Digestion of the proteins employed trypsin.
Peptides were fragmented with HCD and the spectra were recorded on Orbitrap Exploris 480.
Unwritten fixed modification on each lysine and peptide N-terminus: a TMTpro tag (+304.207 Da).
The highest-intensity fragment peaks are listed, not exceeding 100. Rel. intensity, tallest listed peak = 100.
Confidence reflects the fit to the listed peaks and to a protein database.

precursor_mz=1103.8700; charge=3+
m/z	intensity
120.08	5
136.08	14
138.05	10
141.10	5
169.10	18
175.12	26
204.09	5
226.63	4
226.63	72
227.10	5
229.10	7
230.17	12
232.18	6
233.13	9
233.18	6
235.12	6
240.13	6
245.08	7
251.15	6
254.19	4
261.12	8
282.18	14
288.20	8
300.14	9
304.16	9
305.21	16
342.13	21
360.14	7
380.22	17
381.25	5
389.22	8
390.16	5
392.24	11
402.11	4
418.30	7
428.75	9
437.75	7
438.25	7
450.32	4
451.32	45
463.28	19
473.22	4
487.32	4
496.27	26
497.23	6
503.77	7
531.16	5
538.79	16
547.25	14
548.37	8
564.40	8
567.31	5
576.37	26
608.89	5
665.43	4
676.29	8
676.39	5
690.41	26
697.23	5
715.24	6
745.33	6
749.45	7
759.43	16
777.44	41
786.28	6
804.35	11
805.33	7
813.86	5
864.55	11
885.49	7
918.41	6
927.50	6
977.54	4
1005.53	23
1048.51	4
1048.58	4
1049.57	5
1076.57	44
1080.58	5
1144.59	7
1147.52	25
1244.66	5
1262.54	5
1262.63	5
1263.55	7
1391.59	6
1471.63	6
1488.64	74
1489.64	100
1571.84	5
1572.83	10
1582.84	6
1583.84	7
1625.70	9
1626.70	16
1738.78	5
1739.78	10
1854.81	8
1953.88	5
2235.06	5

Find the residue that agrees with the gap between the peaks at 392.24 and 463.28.
The gap is 71.04, which matches alanine (A), residue mass 71.04.

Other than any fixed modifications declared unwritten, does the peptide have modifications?
Negative.

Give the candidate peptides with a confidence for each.
SAINSPMAPALVDIHPEDTQLEENEER
How sure: 0.99

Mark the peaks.
175.12 = y1 +R | 304.16 = y2 +E | 547.25 = y4 +NE | 676.29 = y5 +E | 805.33 = y6 +E | 918.41 = y7 +L | 1147.52 = y9 +TQ | 1262.54 = y10 +D | 1391.59 = y11 +E | 1488.64 = y12 +P | 1625.70 = y13 +H | 1738.78 = y14 +I | 392.24 = b1 +S | 463.28 = b2 +A | 576.37 = b3 +I | 690.41 = b4 +N | 777.44 = b5 +S | 1005.53 = b7 +PM | 1076.57 = b8 +A | 1244.66 = b10 +PA | 1571.84 = b13 +LVD | 804.35 = y13-H2O++ | 759.43 = b5-H2O | 548.37 = a3 | 749.45 = a5 | 977.54 = a7 | 1048.58 = a8 | 240.13 = int APA | 282.18 = int PAL | 300.14 = int PMA | 342.13 = int PED | 381.25 = int PALV | 496.27 = int PALVD | 305.21 = tag ion | 1049.57 = a8 iso1 | 1263.55 = y10 iso1 | 1489.64 = y12 iso1 | 1626.70 = y13 iso1

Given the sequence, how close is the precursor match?
We calculate m/z 1103.8791, so the error is -8.3 ppm.